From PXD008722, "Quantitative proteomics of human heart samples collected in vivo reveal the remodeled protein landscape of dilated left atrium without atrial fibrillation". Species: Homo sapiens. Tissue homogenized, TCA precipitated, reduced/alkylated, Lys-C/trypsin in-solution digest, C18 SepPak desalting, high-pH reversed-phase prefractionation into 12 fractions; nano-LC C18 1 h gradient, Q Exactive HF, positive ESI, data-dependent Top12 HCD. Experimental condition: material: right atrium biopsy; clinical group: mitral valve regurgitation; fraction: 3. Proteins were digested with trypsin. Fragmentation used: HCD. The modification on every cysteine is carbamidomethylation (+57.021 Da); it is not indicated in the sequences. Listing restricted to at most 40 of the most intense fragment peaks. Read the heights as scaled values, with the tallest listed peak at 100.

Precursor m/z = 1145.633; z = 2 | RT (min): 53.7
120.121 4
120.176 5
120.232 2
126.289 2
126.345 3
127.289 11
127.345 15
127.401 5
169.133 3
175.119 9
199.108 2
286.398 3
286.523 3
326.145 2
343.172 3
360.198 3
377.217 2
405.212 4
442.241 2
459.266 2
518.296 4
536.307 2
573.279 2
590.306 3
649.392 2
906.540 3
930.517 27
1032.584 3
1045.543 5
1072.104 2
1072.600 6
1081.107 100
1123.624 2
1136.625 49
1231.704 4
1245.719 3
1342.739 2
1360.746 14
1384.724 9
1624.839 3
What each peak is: y1+ +R 175.119, y3+ +GQ 360.198, y4+ +V 459.266, y5+ +M 590.306, y8+ +QLV 930.517, y9+ +D 1045.543, y12+ +PLE 1384.724, y18++ 1032.584, y19++ +P 1081.107, b5+ 536.307, b6+ +I 649.392, b8+ +TR 906.540, b11+ +PLE 1245.719, b12+ +D 1360.746, y3-NH3+ 343.172, y4-NH3+ 442.241, y5-NH3+ 573.279, y14-NH3+ 1624.839, y19-H2O++ 1072.104, y19-NH3++ 1072.600, b4-H2O+ 405.212, b5-H2O+ 518.296, b12-H2O+ 1342.739, a2+ 199.108, precursor-H2O++ 1136.625
Match: EPPVLITRPLEDQLVMVGQR
Chance of being right: 0.99
Calculated monoisotopic mass: 2289.2515 Da | From protein: Myosin-binding protein C, cardiac-type (MYBPC3, Q14896) | Location: 451-470 | Taxon: Homo sapiens | Neutral mass: 2289.251 Da